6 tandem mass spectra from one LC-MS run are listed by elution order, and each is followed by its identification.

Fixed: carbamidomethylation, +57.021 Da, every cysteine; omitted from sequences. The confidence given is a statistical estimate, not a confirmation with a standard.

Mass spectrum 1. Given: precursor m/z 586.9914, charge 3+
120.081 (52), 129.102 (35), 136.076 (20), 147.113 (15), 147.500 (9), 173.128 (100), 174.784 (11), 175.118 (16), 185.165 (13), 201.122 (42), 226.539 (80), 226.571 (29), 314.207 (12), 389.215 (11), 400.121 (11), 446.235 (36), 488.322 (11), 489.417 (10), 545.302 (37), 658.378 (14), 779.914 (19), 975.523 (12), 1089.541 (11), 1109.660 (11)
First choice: TVIIDKDNTTIVGGQGK (confidence 99%)
Bonds covered: 8 of 16; Order not shown by the fragments: T1-V2, I4-K6, D7-T10, G14-G16
Fragment ions: y(1) = 147.113, y(4) = 389.215, y(5) = 446.235, y(6) = 545.302, y(7) = 658.378, y(11) = 1089.541, y(15)++ = 779.914, b(2) = 201.122, b(3) = 314.207, y(1)-H2O = 129.102, a(2) = 173.128

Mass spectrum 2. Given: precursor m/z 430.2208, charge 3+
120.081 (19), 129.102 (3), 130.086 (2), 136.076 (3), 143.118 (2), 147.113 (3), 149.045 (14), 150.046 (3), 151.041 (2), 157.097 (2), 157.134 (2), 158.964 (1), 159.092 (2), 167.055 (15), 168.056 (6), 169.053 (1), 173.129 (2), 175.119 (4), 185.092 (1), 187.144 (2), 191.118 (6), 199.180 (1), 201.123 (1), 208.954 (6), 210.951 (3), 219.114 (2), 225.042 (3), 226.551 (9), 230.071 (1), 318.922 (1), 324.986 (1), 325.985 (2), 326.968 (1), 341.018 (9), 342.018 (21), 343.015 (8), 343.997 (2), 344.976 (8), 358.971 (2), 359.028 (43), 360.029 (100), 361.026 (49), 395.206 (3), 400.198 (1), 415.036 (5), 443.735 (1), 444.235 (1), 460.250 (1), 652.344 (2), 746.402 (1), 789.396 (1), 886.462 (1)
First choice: FAPSPHGVYWK (confidence 90%)
Bonds covered: 5 of 10; Order not shown by the fragments: F1-A2, P3-S4, G7-W10
Fragment ions: y(1) = 147.113, y(5) = 652.344, y(6) = 789.396, y(6)++ = 395.206, y(7) = 886.462, y(7)++ = 443.735, b(2) = 219.114, y(1)-H2O = 129.102, y(1)-NH3 = 130.086, a(2) = 191.118, F immonium = 120.081, Y immonium = 136.076, W immonium = 159.092, y(7)++ 13C = 444.235

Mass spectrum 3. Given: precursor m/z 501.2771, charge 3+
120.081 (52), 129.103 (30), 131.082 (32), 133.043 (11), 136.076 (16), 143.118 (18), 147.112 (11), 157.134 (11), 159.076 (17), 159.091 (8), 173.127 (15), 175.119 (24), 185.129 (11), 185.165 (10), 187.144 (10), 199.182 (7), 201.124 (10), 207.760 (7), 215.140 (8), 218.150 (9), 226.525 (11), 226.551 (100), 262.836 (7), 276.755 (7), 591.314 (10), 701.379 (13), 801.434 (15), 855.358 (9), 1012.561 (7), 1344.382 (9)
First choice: SACIRIPLTGTNAK (confidence 90%)
Bonds covered: 6 of 13; Order not shown by the fragments: S1-A2, C3-I6, P7-L8, G10-N12
Fragment ions: y(1) = 147.112, y(2) = 218.150, y(6) = 591.314, b(2) = 159.076, b(6) = 701.379, b(9) = 1012.561, y(1)-H2O = 129.103, y(2)-NH3 = 201.124, a(2) = 131.082, C(cam) immonium = 133.043

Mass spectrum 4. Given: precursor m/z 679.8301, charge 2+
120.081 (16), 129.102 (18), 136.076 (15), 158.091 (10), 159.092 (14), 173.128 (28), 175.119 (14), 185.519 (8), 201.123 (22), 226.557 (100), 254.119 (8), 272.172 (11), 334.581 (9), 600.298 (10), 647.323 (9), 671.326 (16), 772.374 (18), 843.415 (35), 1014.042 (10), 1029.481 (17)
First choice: SLEWATACPAPR (confidence 99%)
Bonds covered: 8 of 11; Order not shown by the fragments: S1-L2, C8-A10
Fragment ions: y(1) = 175.119, y(2) = 272.172, y(5) = 600.298, y(6) = 671.326, y(7) = 772.374, y(8) = 843.415, y(9) = 1029.481, b(2) = 201.123, y(1)-NH3 = 158.091, a(2) = 173.128, W immonium = 159.092

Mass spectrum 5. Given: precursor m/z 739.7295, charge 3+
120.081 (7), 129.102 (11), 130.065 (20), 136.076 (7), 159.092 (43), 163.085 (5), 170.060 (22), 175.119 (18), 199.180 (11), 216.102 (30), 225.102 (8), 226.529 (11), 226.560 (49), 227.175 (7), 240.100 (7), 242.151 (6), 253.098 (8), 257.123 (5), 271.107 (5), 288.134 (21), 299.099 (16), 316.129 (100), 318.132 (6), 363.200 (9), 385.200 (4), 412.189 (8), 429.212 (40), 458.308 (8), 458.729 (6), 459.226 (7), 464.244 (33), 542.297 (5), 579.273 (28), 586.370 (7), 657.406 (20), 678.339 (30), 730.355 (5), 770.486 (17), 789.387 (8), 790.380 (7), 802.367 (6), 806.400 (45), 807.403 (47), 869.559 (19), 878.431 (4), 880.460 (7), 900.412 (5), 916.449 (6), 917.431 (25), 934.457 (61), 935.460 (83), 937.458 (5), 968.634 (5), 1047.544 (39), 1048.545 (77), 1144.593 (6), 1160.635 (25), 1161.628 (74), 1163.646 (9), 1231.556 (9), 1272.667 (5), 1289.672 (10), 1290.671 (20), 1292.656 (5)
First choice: KTDDVAGDGTTTSVVLAQALVR (confidence 90%)
Bonds covered: 8 of 21; Order not shown by the fragments: K1-D8, G9-S13, A19-V21
Fragment ions: y(1) = 175.119, y(4) = 458.308, y(5) = 586.370, y(6) = 657.406, y(7) = 770.486, y(8) = 869.559, y(9) = 968.634, b(8) = 802.367, b(13)-H2O = 1231.556, b(17)-H2O++ = 807.403

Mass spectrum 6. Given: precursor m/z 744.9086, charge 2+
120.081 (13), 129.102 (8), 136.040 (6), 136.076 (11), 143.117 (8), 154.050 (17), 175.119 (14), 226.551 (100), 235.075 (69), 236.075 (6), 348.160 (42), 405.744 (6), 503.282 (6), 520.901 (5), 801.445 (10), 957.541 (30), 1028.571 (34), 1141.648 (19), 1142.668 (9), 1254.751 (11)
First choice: SM(ox)ILAGVNALADAVK (confidence 90%)
Bonds covered: 6 of 14; Order not shown by the fragments: S1-M2, G6-V7, N8-L10, A11-K15
Fragment ions: y(5) = 503.282, y(8) = 801.445, y(10) = 957.541, y(11) = 1028.571, y(12) = 1141.648, y(13) = 1254.751, b(2) = 235.075, b(3) = 348.160, y(1)-H2O = 129.102, b(2) 13C = 236.075

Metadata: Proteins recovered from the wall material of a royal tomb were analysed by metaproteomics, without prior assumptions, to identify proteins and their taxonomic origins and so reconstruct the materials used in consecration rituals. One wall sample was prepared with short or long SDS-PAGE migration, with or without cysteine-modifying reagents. Conditions of this sample: material: tomb wall material. Peptides were produced with trypsin as the protease. Precursors were fragmented using HCD; instrument: Orbitrap Exploris 480.